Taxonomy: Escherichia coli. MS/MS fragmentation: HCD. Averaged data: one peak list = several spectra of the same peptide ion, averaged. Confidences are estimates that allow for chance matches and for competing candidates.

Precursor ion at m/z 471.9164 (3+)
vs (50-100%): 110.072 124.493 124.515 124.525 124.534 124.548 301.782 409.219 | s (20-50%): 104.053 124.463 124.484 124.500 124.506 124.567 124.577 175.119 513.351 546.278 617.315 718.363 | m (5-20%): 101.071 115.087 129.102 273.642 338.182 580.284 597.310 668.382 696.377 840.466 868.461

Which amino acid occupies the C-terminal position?
Arginine (R)

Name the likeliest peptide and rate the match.
* QNRPTVTAHAYR	very strong

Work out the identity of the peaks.
101.071 -> a1, 110.072 -> H immonium, 175.119 -> y1, 273.642 -> y4(2+), 338.182 -> y2, 409.219 -> y3, 546.278 -> y4, 580.284 -> b5-17, 597.310 -> b5, 617.315 -> y5, 668.382 -> a6, 696.377 -> b6, 718.363 -> y6, 840.466 -> a8, 868.461 -> b8